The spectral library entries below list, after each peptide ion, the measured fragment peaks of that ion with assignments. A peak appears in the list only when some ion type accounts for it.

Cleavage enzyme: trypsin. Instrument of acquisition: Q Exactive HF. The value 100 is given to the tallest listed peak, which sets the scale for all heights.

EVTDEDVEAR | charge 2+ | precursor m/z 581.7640
175.12 28 (y1+)
201.12 100 (a2+)
217.08 20 (internal TD)
229.12 15 (b2+)
246.16 34 (y2+)
474.27 35 (y4+)
589.29 36 (y5+)
718.34 26 (y6+)
833.36 25 (y7+)
934.41 36 (y8+)
ID confidence: 99%

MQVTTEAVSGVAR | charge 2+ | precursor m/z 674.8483
175.12 8 (y1+)
201.12 34 (internal VT)
243.08 23 (b2-NH3+)
260.11 100 (b2+)
359.17 15 (b3+)
489.28 15 (y5+)
588.35 11 (y6+)
659.38 24 (y7+)
788.42 23 (y8+)
889.47 32 (y9+)
990.51 61 (y10+)
1089.59 57 (y11+)
ID confidence: 99%